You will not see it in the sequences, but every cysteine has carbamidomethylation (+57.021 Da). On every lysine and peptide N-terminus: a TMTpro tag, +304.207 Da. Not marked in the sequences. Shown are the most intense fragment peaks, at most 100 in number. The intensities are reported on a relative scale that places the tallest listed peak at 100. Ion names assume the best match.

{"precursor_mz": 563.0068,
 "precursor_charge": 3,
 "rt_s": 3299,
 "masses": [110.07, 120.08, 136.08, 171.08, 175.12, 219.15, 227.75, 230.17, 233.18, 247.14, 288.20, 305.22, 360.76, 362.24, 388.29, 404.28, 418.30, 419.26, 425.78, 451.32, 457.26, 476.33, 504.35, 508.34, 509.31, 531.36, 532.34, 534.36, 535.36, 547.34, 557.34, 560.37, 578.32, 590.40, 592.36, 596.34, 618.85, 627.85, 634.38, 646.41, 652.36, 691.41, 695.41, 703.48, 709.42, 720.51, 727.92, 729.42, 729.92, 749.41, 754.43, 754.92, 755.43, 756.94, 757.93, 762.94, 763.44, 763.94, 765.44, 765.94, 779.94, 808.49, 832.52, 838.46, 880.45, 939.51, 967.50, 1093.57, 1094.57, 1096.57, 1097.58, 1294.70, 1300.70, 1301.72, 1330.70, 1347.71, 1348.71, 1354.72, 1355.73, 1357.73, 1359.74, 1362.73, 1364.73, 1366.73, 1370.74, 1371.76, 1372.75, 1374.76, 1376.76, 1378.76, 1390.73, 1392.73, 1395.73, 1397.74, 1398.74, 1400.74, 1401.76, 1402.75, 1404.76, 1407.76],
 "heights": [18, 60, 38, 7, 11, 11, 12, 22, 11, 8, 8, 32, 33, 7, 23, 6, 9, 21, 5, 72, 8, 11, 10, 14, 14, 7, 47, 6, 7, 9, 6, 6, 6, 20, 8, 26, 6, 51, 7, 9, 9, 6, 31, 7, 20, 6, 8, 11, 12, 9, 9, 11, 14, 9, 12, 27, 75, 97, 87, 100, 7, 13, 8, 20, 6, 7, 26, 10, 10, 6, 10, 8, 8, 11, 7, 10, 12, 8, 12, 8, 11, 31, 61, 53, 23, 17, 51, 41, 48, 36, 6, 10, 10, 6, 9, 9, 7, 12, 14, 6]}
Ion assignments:
m/z 175.12: y1
m/z 288.20: y2
m/z 720.51: y3
m/z 360.76: y3^2+
m/z 362.24: b1
m/z 509.31: b2
m/z 596.34: b3
m/z 709.42: b4
m/z 838.46: b5
m/z 967.50: b6
m/z 756.94: b8^2+
m/z 703.48: y3-17
m/z 832.52: y4-17
m/z 578.32: b3-18
m/z 691.41: b4-18
m/z 939.51: a6
m/z 557.34: p-17^3+
m/z 120.08: immonium F
m/z 305.22: tag ion
Best hit: GFSLEEKLR
Match probability: 90%
Precursor error: +1.4 ppm; Bond coverage: 8 of 8; Protein: Lysine-specific demethylase 2B (KDM2B, Q8NHM5); Position in protein: 67-75; Protein's organism: Homo sapiens; Precursor neutral mass: 1685.999 Da; Residues whose order the peaks leave open: none

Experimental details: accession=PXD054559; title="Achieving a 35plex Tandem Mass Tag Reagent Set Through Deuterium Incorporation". The sample is from Homo sapiens. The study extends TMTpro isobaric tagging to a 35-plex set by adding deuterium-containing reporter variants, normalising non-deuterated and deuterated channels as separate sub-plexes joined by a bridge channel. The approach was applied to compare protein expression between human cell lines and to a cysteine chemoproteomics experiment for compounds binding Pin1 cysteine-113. Sample conditions: material: cells. Protease used: trypsin. The peptide ions were fragmented by HCD.